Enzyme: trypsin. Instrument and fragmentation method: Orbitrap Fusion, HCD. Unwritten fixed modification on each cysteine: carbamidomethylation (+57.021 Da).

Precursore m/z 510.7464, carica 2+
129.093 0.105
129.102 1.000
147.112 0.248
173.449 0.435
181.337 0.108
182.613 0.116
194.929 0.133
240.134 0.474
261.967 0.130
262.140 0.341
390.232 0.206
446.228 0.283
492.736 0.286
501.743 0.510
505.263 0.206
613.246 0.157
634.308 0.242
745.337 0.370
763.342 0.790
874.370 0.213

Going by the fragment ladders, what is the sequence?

The 2+ precursor ion, m/z 510.7464, has neutral mass 1019.478 Da.

y series, reading in from the C-terminus, initial value water plus a proton (19.018):
y1 147.112: +128.094 = K
y2 262.140: +115.028 = D
y3 390.232: +128.092 = K
y4 505.263: +115.031 = D
y5 634.308: +129.045 = E
y6 763.342: +129.034 = E
From the last y ion to the whole peptide (MH+): 257.14 = a gap consistent with E + K, or R + T

So far the sequence reads [257.14]EEDKDK, with masses in place of the unread parts.

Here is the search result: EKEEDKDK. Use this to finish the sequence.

- EK: calculated 257.138, observed 257.14
Whole peptide: calculated 1019.477 Da, measured 1019.478.

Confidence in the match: 99%
Labelled peaks: 129.102: y1-H2O, 763.342: y6, 501.743: precursor-H2O^2, 240.134: b2-H2O, 745.337: y6-H2O, 262.140: y2, 446.228: y7^2, 147.112: y1, 634.308: y5, 874.370: b7, 505.263: y4, 390.232: y3, 613.246: b5-H2O